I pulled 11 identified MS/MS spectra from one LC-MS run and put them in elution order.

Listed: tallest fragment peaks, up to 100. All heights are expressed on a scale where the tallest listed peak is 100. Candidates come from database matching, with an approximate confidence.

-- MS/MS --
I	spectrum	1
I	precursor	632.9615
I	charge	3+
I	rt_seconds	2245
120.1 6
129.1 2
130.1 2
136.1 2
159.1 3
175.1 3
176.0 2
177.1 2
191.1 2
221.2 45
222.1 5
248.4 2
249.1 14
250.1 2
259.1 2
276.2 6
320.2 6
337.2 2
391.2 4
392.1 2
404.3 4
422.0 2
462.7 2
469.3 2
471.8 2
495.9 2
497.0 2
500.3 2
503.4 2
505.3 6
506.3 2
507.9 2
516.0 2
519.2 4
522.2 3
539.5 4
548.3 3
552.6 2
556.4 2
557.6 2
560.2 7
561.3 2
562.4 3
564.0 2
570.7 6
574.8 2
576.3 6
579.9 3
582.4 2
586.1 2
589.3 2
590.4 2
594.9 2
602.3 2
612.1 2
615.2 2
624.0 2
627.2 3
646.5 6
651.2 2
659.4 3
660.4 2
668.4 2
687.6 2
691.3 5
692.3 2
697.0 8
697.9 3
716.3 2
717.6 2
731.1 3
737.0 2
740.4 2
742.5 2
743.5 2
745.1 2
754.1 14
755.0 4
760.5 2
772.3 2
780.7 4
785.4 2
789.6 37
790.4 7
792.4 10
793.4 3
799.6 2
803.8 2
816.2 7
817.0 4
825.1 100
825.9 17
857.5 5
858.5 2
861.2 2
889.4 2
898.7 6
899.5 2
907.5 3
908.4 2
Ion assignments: y1 +R 175.1 | y2 +T 276.2 | y3 +Q 404.3 | y4 +D 519.2 | y7 +GTD 792.4 | y8 +N(+0.98) 907.5 | y12^2+ 697.0 | y13^2+ +N 754.1 | y14^2+ +A 789.6 | y15^2+ +A 825.1 | b2 +TF 249.1 | b3 +A 320.2 | b4 +A 391.2 | b5 +N 505.3 | b9^2+ 495.9 | b8-H2O 857.5 | a2 221.2 | immonium F 120.1 | b5 isotope 506.3 | y7 isotope 793.4 | y8 isotope 908.4
Best candidate: TFAANTIRDN(+0.98)GTDDQTR
Conf.: fairly confident, 90%
Precursor mass error: +0.9 ppm
Share of listed intensity explained: 57%
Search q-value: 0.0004

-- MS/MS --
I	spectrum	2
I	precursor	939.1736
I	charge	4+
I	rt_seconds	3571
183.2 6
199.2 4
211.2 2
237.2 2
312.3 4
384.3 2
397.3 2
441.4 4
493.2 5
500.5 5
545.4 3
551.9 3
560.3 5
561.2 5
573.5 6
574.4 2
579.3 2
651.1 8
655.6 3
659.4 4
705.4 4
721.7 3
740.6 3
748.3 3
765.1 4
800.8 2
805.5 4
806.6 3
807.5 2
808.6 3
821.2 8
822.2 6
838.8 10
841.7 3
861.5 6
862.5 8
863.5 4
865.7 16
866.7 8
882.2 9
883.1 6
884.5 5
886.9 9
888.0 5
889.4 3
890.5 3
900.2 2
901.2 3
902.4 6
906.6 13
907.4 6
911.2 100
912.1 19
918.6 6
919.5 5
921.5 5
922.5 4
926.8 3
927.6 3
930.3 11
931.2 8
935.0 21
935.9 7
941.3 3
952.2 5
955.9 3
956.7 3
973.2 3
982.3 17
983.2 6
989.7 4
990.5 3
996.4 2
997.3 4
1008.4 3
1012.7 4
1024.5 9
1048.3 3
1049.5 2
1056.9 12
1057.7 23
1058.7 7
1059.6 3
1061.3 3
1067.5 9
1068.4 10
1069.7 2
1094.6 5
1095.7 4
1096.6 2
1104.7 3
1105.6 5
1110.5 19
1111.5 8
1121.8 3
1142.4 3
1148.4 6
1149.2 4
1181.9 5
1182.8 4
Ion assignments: y7 805.5 | y8 +G 862.5 | y16^2+ 865.7 | y20^2+ 1056.9 | y25^3+ 838.8 | y30^3+ 1024.5 | y31^3+ +E 1067.5 | y32^3+ +E 1110.5 | b2 +IP 211.2 | b3 +T 312.3 | a2 183.2 | b9-H2O or y9-NH3 982.3 | y7 isotope 806.6 | y8 isotope 863.5
Best candidate: IPTLEECDVCHGSGAKPGTQPQTCPTCHGSGQVQMR via the M+1 peak
Conf.: fairly confident, 90%

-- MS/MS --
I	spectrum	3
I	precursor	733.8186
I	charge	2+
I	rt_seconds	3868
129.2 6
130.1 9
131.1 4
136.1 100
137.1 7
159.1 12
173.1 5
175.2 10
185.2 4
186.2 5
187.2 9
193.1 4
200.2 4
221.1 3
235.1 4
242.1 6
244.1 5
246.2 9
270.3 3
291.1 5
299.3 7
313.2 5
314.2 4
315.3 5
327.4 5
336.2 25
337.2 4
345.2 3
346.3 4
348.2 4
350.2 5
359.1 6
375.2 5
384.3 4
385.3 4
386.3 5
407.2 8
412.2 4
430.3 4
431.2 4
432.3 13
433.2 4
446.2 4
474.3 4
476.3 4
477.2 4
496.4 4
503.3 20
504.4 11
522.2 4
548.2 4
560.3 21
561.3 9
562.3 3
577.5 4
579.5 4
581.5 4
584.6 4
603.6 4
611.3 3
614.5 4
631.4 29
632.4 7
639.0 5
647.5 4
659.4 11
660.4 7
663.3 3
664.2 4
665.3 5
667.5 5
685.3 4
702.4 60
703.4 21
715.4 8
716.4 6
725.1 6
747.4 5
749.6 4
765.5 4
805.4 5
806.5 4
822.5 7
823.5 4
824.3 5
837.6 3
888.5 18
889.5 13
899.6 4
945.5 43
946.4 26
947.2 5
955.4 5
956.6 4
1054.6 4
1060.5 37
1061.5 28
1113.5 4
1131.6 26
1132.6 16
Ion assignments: y1 +R 175.2 | y2 +A 246.2 | y3 +T(+27.99) 375.2 | y4 +G 432.3 | y5 +A 503.3 | y6 +Q 631.4 | y7 +A 702.4 | y8 +W 888.5 | y9 +G 945.5 | y10 +D 1060.5 | y11 +A 1131.6 | b2 +DG 173.1 | b3 +Y 336.2 | b4 +A 407.2 | b5 +D 522.2 | y7-NH3 685.3 | b7-H2O 747.4 | immonium Y 136.1 | immonium W 159.1 | y4 isotope 433.2 | y6 isotope 632.4 | y7 isotope 703.4 | y8 isotope 889.5 | y10 isotope 1061.5 | y11 isotope 1132.6
Best candidate: DGYADGWAQAGT(+27.99)AR
Conf.: fairly confident, 90%
Precursor mass error: +0.3 ppm
Share of listed intensity explained: 56%
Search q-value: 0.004

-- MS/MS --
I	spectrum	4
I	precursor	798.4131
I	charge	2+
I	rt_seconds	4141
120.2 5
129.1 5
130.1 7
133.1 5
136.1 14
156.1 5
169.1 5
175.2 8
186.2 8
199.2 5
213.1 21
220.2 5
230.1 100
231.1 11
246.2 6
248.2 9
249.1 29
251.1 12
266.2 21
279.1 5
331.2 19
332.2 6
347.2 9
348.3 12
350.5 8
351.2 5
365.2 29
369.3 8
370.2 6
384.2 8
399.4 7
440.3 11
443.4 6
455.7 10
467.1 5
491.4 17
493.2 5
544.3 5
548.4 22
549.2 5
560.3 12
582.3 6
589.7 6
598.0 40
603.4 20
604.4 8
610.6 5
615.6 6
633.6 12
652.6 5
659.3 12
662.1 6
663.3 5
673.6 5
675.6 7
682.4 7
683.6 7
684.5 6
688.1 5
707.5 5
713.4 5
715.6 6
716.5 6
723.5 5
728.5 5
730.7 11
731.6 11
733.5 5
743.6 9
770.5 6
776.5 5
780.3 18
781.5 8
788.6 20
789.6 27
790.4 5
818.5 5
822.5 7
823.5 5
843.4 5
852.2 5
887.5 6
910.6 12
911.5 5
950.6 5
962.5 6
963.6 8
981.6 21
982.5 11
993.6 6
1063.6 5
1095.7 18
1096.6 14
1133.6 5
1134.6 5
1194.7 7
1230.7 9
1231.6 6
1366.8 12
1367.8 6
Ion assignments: y1 +N 133.1 | y2 +P 230.1 | y3 +T 331.2 | y10 993.6 | b3 +RPD 369.3 | b5 +YA 603.4 | b8 +PPL 910.6 | b9 +A 981.6 | b9^2+ 491.4 | b10 +N 1095.7 | b10^2+ 548.4 | b11 +V 1194.7 | b11^2+ 598.0 | b12^2+ +A 633.6 | b13 +T 1366.8 | y2-NH3 213.1 | y4-H2O 384.2 | b3-H2O 351.2 | b6-H2O 682.4 | b9-H2O 963.6 | a1 129.1 | prec-H2O^2+ 789.6 | immonium Y 136.1 | b5 isotope 604.4 | b8 isotope 911.5 | b9 isotope 982.5 | b10 isotope 1096.6 | b13 isotope 1367.8
Best candidate: RPDYAPPLANVATPN
Conf.: confident, 99%
Precursor mass error: +0.8 ppm
Share of listed intensity explained: 45%
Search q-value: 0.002

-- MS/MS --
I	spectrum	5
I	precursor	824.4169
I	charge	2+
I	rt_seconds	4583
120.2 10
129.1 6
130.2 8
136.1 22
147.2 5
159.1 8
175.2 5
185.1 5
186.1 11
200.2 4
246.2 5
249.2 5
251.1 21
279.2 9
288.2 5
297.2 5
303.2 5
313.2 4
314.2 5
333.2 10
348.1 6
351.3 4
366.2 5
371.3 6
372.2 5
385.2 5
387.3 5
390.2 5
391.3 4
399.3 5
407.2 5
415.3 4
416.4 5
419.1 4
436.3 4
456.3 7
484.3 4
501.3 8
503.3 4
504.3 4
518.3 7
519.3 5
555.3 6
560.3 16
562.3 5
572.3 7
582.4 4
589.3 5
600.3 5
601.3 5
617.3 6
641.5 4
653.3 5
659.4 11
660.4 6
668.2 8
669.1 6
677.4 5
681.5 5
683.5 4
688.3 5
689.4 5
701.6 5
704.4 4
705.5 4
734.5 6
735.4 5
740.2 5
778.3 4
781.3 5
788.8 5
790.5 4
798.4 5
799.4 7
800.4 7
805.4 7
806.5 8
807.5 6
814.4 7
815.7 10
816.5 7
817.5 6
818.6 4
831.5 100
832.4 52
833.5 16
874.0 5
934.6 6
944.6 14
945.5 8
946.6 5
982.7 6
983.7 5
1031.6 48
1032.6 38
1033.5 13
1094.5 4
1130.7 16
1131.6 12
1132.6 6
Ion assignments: y1 +R 175.2 | y2 +A 246.2 | y3 +G 303.2 | y4 +I 416.4 | y7 +GCT 677.4 | y8 +G 734.5 | y9 +P 831.5 | y10 +L 944.6 | y11 +S 1031.6 | y12 +V 1130.7 | b3 +FGQ 333.2 | b4 +G 390.2 | b5 +Q 518.3 | b6 +V 617.3 | b7 +S 704.4 | b8 +L 817.5 | y4-NH3 399.3 | y7-H2O 659.4 | y9-NH3 814.4 | b5-NH3 501.3 | b6-NH3 600.3 | b8-H2O 799.4 | a6 589.3 | prec-H2O^2+ 815.7 | y9 isotope 832.4 | y10 isotope 945.5 | y11 isotope 1032.6
Best candidate: FGQGQVSLPGGCTIGAR
Conf.: fairly confident, 90%

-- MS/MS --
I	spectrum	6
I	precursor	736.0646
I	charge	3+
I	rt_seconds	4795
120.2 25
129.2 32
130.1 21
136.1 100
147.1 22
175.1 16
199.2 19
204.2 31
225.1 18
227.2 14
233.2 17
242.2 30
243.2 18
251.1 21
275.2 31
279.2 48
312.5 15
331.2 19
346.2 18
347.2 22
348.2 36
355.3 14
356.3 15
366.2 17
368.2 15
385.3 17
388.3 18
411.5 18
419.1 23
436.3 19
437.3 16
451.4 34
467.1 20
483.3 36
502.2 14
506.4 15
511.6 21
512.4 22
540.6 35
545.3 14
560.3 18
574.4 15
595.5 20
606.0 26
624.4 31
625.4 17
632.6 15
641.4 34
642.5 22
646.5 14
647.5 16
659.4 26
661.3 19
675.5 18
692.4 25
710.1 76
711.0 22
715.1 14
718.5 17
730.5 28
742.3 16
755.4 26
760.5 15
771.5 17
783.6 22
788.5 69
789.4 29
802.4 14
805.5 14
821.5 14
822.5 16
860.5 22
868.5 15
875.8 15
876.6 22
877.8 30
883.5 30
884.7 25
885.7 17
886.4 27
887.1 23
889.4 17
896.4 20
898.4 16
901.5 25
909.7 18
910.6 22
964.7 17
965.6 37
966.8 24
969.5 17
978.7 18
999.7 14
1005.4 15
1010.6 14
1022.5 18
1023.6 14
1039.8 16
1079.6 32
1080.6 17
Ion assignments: y1 +K 147.1 | y2 +G 204.2 | y3 +A 275.2 | y4 +I 388.3 | y6 +HV 624.4 | y7 +M 755.4 | y9 +PL 965.6 | y9^2+ 483.3 | y10 +G 1022.5 | y11 +G 1079.6 | y11^2+ 540.6 | y15^2+ 710.1 | y21^2+ 1039.8 | b2 +KL 242.2 | b3 +N 356.3 | b6 +S(+27.99)AV 641.4 | b7 +F 788.5 | b17^2+ 860.5 | y1-H2O 129.2 | b2-NH3 225.1 | b7-NH3 771.5 | a7 760.5 | immonium F 120.2 | b7 isotope 789.4 | y10 isotope 1023.6 | y11 isotope 1080.6
Best candidate: KLNS(+27.99)AVFPGGQGGPLMHVIAGK
Conf.: fairly confident, 85%
Precursor mass error: -0.4 ppm
Share of listed intensity explained: 33%
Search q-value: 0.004

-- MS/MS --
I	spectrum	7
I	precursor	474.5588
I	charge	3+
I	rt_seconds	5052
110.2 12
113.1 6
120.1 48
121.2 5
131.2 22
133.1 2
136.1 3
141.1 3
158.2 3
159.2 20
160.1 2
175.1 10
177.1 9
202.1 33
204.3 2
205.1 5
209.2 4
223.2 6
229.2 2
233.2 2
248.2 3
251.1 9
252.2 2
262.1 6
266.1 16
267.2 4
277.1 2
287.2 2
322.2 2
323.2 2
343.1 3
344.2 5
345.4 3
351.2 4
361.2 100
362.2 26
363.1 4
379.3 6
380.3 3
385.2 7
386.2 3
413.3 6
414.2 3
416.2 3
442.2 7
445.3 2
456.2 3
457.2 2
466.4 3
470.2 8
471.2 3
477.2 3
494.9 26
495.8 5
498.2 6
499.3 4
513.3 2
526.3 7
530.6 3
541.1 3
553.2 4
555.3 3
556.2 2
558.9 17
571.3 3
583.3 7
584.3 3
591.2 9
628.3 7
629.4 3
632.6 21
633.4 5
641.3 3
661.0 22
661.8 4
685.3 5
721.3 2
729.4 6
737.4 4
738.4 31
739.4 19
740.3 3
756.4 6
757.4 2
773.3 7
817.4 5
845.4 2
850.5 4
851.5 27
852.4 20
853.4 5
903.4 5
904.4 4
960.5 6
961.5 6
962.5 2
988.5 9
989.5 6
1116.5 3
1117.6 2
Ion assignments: y1 +R 175.1 | y2 +W 361.2 | y4 +N(+0.98)D 591.2 | y5 +F 738.4 | y6 +L 851.5 | y7 +H 988.5 | y7^2+ 494.9 | y9 +GA 1116.5 | y9^2+ 558.9 | y10^2+ +F 632.6 | y11^2+ +G 661.0 | b6 571.3 | y2-NH3 344.2 | y5-NH3 721.3 | b2-H2O 141.1 | a2 131.2 | immonium H 110.2 | immonium F 120.1 | y2 isotope 362.2 | y7 isotope 989.5
Best candidate: TGFGAHLFN(+0.98)DWR
Conf.: fairly confident, 90%
Precursor mass error: +1.5 ppm
Share of listed intensity explained: 49%

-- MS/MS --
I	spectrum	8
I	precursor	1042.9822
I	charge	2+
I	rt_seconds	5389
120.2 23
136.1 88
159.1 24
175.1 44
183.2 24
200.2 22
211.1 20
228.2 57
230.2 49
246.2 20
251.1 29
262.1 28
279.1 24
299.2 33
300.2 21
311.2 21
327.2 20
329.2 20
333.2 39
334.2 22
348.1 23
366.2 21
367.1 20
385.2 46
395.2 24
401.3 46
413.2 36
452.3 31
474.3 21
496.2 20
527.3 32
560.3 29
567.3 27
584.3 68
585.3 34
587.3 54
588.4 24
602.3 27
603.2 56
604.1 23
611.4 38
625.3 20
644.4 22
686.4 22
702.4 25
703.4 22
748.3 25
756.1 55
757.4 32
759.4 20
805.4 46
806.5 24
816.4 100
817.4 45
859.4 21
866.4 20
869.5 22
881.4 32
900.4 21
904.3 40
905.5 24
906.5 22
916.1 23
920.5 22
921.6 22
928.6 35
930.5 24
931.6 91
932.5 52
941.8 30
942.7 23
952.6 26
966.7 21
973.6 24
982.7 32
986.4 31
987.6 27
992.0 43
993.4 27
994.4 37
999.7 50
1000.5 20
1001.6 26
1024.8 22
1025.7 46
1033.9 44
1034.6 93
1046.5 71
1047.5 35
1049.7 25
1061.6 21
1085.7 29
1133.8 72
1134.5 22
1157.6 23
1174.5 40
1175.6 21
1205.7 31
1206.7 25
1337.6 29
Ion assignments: y1 +R 175.1 | y3 +LL 401.3 | y5 +AD 587.3 | y6 +D 702.4 | y7 +G 759.4 | y8 +G 816.4 | y9 +N(+0.98) 931.6 | y10 +D 1046.5 | y11 +Q 1174.5 | y12 +Y 1337.6 | y17^2+ 928.6 | b2 +QT 230.2 | b7 748.3 | y11-NH3 1157.6 | b3-H2O 299.2 | b4-NH3 413.2 | b5-NH3 527.3 | b6-NH3 584.3 | prec-H2O^2+ 1033.9 | immonium F 120.2 | immonium Y 136.1 | b6-NH3 isotope 585.3 | y5 isotope 588.4 | y8 isotope 817.4 | y9 isotope 932.5 | y10 isotope 1047.5 | y11 isotope 1175.6
Best candidate: QTSLNGFYQDN(+0.98)GGDADLLR
Conf.: fairly confident, 95%
Precursor mass error: +2.5 ppm
Share of listed intensity explained: 36%
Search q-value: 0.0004

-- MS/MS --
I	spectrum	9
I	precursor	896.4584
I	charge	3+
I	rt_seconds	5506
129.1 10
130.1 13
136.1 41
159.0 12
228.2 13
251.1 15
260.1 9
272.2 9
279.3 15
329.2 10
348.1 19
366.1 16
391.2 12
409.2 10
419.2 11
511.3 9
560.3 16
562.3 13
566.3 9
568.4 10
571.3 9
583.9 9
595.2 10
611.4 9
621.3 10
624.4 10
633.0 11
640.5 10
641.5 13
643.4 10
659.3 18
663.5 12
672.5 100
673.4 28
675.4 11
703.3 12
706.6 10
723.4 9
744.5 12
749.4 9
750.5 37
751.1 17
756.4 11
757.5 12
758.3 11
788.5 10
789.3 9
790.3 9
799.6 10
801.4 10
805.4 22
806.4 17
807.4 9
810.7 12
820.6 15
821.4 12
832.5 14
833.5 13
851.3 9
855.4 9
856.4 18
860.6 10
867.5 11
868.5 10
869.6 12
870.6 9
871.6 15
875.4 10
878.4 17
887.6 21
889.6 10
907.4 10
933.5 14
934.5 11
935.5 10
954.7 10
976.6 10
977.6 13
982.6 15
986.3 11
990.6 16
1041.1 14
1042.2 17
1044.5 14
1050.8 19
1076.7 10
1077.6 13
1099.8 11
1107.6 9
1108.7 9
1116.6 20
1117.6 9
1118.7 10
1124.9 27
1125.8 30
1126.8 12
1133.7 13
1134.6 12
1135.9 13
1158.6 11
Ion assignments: y2 +PR 272.2 | y3 +H 409.2 | y5 +WQ 723.4 | y7 +PL 933.5 | y17^2+ 1050.8 | b2 +GA 129.1 | b3 +M 260.1 | b10 1133.7 | b18^2+ 982.6 | y11^2+ or b12^2+ 672.5 | immonium W 159.0
Best candidate: GAMLDVFNREPLPPESPLWQHPR via the M+1 peak
Conf.: confident, 98%
Share of listed intensity explained: 16%
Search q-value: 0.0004

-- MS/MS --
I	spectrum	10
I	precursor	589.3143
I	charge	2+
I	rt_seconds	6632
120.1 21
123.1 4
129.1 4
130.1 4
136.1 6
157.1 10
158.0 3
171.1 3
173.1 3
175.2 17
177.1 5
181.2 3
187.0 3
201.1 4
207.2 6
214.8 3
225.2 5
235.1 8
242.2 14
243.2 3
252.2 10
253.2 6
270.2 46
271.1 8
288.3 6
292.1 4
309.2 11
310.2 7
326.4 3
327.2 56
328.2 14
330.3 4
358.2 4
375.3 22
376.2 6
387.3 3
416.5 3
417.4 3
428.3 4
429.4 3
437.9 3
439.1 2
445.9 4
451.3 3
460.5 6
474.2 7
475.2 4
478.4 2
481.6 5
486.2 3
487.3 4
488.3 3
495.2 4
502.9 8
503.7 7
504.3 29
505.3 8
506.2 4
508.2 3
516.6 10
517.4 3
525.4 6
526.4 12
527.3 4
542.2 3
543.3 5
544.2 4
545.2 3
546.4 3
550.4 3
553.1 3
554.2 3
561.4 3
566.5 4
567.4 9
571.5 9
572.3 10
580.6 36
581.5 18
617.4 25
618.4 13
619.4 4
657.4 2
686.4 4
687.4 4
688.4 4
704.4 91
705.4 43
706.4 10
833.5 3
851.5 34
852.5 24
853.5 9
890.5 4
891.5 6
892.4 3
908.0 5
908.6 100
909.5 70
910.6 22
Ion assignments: y1 +R 175.2 | y2 +I 288.3 | y3 +S 375.3 | y4 +E 504.3 | y5 +L 617.4 | y6 +S 704.4 | y7 +F 851.5 | y8 +G 908.6 | b1 +(+27.99)-Q 157.1 | b2 +L 270.2 | b3 +G 327.2 | b4 +F 474.2 | b5 +S 561.4 | y3-NH3 358.2 | y4-NH3 487.3 | y6-H2O 686.4 | y6-NH3 687.4 | y7-H2O 833.5 | y8-NH3 891.5 | b2-H2O 252.2 | b3-H2O 309.2 | b5-H2O 543.3 | b6-NH3 657.4 | a1 129.1 | a2 242.2 | prec-H2O^2+ 580.6 | immonium F 120.1 | y3 isotope 376.2 | y4 isotope 505.3 | y5 isotope 618.4 | y6 isotope 705.4 | y7 isotope 852.5 | y8-NH3 isotope 892.4 | y8 isotope 909.5
Best candidate: (+27.99)-QLGFSLESIR
Conf.: fairly confident, 85%
Precursor mass error: +0.1 ppm
Share of listed intensity explained: 68%
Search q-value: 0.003

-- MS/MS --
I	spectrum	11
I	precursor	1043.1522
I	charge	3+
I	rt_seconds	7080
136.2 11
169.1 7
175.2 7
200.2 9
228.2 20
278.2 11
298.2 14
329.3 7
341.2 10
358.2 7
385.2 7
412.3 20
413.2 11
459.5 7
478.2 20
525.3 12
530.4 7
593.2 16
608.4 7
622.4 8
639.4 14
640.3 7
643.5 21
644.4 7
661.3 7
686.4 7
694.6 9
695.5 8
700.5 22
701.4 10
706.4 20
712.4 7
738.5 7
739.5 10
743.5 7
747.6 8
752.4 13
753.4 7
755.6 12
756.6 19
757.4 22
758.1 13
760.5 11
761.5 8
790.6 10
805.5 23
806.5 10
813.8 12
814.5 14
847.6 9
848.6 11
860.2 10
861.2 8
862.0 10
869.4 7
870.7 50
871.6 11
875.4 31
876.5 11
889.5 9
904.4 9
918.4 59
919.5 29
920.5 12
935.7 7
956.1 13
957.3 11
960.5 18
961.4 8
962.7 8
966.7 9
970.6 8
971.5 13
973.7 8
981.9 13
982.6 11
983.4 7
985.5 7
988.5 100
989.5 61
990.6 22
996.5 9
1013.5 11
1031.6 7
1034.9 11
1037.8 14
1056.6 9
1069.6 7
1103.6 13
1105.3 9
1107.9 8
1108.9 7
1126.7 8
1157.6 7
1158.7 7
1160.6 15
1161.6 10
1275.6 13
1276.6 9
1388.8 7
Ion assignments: y1 +R 175.2 | y2 +C 278.2 | y4 +AE 478.2 | y5 +D 593.2 | y6 +I 706.4 | y8 +PD 918.4 | y9 +A 989.5 | y10 +N 1103.6 | y11 +G 1160.6 | y12 +N[+0.9840] 1275.6 | y13 +L 1388.8 | b5 661.3 | b6 +V 760.5 | b7 +D 875.4 | b8 +I 988.5 | b11^2+ +PAE 643.5 | b12^2+ +N 700.5 | b14^2+ +IN 813.8 | b15^2+ +L 870.7 | a8 960.5 | b8-NH3 or y9-H2O 971.5 | b7 isotope 876.5 | y8 isotope 919.5 | y9 isotope 990.6 | y11 isotope 1161.6 | y12 isotope 1276.6
Best candidate: NFFDHVDIPAENINLLN[+0.9840]GNAPDIDAECR
Conf.: fairly confident, 85%

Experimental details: Protease: trypsin. The mass spectrometer used was Orbitrap Fusion, with HCD as the fragmentation method. Fragments were measured at unit resolution, so match them within 0.5 m/z.